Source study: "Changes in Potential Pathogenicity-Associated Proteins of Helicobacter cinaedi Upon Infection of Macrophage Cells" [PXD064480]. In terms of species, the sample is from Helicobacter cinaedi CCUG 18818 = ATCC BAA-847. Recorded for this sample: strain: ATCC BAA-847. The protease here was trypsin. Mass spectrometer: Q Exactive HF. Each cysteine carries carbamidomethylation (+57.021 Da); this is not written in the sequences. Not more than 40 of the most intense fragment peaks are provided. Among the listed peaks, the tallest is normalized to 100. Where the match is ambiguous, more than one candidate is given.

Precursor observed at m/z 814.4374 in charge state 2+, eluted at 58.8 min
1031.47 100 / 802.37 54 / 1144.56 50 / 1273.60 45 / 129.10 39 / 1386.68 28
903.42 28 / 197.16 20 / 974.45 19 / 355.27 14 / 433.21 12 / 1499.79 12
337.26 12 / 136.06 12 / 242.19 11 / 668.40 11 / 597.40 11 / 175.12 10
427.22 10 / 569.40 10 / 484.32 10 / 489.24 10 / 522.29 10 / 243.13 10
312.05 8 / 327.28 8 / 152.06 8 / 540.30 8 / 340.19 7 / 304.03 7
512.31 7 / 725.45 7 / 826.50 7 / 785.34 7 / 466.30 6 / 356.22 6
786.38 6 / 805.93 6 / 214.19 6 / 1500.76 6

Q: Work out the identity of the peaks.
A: 175.12 (y1), 489.24 (y4), 802.37 (y7), 903.42 (y8), 974.45 (y9), 1031.47 (y10), 1144.56 (y11), 1273.60 (y12), 1386.68 (y13), 1499.79 (y14), 242.19 (b2), 355.27 (b3), 484.32 (b4), 597.40 (b5), 725.45 (b7), 826.50 (b8), 785.34 (y7-NH3), 337.26 (b3-H2O), 466.30 (b4-H2O), 214.19 (a2), 327.28 (a3), 569.40 (a5), 805.93 (precursor-NH3^2), 243.13 (int(IE)), 356.22 (int(LIE))

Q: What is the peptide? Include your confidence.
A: KLIELGATPSEANER (near certain)

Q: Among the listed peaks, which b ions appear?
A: b2, b3, b4, b5, b7 and b8.

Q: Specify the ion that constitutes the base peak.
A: The ion y10 gives the peak at m/z 1031.47; it corresponds to the last 10 residues (GATPSEANER), charge 1+.

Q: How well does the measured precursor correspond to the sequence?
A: By calculation the m/z is 814.4361, which means an error of +1.6 ppm.

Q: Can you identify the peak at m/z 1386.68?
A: The peak at m/z 1386.68 is assigned to y13, which represents the last 13 residues (IELGATPSEANER), charge 1+.